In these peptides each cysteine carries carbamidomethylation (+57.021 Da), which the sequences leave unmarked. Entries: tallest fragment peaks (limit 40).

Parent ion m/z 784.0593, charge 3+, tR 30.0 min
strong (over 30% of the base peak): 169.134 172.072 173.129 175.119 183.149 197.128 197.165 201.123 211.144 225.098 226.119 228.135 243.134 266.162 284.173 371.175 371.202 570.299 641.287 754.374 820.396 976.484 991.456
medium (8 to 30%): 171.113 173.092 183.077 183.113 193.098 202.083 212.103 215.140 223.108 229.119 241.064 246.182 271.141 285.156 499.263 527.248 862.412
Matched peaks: 266.162 -> y2-H2O | 271.141 -> int. NGV | 284.173 -> y2 | 285.156 -> int. ING | 371.175 -> b3 | 371.202 -> y3 | 499.263 -> y4 | 570.299 -> y5 | 820.396 -> y7 | 862.412 -> b8 | 976.484 -> y9 | 991.456 -> b9
Candidate: CPLGYTGLEINGVGVSYAQSHK
Probability: 90%
Close rivals: none
Error: +5.8 ppm
Intensity explained: 33%
Bonds covered: 9 of 21
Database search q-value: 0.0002

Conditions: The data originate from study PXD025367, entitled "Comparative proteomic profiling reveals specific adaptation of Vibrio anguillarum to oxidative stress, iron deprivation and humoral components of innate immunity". Conditions of this sample: organism: Vibrio anguillarum. Digestion enzyme: trypsin. Fragmentation: HCD; instrument: Q Exactive.